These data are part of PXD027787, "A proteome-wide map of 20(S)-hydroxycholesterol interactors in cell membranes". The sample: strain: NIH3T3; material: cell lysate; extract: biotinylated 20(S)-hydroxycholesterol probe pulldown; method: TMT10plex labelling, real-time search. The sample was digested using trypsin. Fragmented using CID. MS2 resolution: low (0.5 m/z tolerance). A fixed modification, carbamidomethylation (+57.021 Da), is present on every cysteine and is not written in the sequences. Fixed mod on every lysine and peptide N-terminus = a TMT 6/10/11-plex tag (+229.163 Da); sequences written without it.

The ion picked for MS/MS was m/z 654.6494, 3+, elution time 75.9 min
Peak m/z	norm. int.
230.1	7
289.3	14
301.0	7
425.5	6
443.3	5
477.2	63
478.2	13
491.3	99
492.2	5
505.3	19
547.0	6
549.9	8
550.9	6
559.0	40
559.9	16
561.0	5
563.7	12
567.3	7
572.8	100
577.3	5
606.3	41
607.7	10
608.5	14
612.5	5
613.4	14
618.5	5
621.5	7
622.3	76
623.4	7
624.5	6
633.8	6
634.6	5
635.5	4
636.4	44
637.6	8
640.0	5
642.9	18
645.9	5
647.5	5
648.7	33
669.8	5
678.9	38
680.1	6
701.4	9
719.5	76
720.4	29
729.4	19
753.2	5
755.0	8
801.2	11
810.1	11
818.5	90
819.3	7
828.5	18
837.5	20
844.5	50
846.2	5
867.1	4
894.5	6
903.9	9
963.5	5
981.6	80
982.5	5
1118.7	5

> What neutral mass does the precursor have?
(m/z − 1.00728) × 3 = 1960.926 Da.

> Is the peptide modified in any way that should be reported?
Nope.

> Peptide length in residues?
It has 14 residues.

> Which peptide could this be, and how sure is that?
NPCQDHYVLTSENR
Est. probability: 99%

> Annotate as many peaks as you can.
289.3: y2, 491.3: y8^2+ or b6^2+, 505.3: y4, 563.7: b7-18^2+, 572.8: b7^2+, 606.3: y5, 608.5: y10-18^2+, 613.4: b8-18^2+, 622.3: b8^2+, 648.7: precursor-18^3+, 678.9: b9^2+, 701.4: y6-18 or a4, 719.5: y6, 720.4: y6 13C, 729.4: b4 or b10^2+, 810.1: y13^2+, 818.5: y7, 828.5: b12-18^2+, 837.5: b12^2+, 844.5: b5, 894.5: b13^2+, 981.6: y8 or b6, 1118.7: y9

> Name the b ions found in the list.
b5, b7, b8, b9, b12 and b13.

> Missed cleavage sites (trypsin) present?
No.

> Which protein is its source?
EGF-containing fibulin-like extracellular matrix protein 1 (Efemp1, Q8BPB5), residues 363 to 376.

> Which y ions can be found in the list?
y2, y4, y5, y6, y7, y9 and y13.